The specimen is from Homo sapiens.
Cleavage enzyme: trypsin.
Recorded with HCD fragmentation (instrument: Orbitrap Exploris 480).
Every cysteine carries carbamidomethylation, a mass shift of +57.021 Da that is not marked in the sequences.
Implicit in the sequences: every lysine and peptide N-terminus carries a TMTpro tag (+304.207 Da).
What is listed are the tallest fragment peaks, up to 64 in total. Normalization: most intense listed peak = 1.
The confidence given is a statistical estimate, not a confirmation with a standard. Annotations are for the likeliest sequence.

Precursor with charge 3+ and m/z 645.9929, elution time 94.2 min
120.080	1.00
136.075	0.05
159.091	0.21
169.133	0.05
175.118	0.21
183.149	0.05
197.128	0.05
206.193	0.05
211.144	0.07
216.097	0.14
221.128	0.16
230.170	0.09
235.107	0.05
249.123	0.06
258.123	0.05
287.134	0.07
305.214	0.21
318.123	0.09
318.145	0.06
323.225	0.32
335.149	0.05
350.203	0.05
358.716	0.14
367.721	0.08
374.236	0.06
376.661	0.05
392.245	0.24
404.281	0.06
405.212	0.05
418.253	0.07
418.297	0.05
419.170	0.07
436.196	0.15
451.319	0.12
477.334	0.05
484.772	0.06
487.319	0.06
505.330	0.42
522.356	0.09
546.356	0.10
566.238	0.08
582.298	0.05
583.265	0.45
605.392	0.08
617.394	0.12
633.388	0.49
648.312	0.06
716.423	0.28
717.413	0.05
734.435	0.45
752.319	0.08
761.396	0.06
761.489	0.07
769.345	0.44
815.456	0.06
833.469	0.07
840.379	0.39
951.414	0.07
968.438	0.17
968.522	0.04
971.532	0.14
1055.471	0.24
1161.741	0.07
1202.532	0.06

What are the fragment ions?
{"120.080": "Imm-F", "159.091": "Imm-W", "175.118": "y1", "216.097": "internal SQ", "221.128": "internal TF-CO", "235.107": "internal FS", "249.123": "internal TF", "258.123": "internal AW", "287.134": "internal SQA", "305.214": "tag ion", "318.123": "y2-NH3", "335.149": "y2", "376.661": "y5-NH3(2+)", "392.245": "b1", "419.170": "y3-NH3", "436.196": "y3", "477.334": "a2", "487.319": "b2-H2O", "505.330": "b2", "566.238": "y4-NH3", "583.265": "y4", "605.392": "a3", "633.388": "b3", "716.423": "b4-H2O", "717.413": "b4-NH3", "734.435": "b4", "752.319": "y5-NH3", "769.345": "y5", "840.379": "y6", "951.414": "y7-NH3", "968.438": "y7", "1055.471": "y8", "1202.532": "y9"}

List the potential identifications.
SLQTFSQAWFTCR (prob. 0.99)

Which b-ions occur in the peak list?
b1, b2, b3 and b4.

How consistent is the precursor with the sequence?
The deviation from the calculated m/z of 645.9951 is -3.3 ppm.

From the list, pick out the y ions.
y1, y2, y3, y4, y5, y6, y7, y8 and y9.